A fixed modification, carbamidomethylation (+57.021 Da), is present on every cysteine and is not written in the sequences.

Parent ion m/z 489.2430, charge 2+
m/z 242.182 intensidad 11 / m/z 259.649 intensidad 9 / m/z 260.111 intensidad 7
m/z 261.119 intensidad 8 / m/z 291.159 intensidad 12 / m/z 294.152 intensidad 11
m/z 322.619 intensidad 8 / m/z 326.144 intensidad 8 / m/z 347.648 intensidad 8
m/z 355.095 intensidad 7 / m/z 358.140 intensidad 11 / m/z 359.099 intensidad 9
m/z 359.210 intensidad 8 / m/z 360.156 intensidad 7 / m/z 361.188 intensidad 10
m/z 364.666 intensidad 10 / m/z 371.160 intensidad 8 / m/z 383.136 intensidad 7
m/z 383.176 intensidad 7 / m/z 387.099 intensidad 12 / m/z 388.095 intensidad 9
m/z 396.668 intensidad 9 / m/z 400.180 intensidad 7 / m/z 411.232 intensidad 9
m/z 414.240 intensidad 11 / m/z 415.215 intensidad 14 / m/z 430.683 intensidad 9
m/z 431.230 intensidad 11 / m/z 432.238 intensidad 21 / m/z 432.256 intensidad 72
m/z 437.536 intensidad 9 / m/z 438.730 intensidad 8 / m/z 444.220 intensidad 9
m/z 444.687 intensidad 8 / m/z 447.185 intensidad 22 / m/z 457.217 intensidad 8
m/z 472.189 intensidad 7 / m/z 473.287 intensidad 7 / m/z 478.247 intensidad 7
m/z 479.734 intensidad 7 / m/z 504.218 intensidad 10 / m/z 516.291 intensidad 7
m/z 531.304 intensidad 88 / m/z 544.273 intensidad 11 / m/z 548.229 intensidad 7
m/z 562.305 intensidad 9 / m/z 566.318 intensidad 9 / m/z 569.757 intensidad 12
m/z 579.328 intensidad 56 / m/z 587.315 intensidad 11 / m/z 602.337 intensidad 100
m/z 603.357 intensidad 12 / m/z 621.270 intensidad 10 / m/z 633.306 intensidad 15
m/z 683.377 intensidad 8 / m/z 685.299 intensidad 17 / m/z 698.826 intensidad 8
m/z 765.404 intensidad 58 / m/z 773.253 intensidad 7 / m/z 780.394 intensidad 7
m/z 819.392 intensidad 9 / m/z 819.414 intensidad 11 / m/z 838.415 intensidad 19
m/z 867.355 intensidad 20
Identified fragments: 432.24 = y3 +WAR | 531.30 = y4 +V | 602.34 = y5 +A | 765.40 = y6 +Y | 447.19 = b4 | 415.22 = y3-NH3 | 358.14 = b3-H2O | 431.23 = PYAV internal
Sequences that fit:
* DPYAVWAR: highly likely
Mods: none; Chemical formula: C46H64N12O12; Theoretical neutral mass: 976.4767 Da; Precursor mass error: -5.3 ppm; Explained intensity: 34%; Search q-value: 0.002; Protein: ATP-dependent nuclease subunit B AddB (addB, A0A0H3CC48); Species: Caulobacter vibrioides; Stretches of unproven order: D1-P2, W6-R8

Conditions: Species of origin: Caulobacter vibrioides NA1000. Recorded for this sample: strain: NA1000; material: whole cells. Peptides were produced with trypsin as the protease. The data come from timsTOF Pro.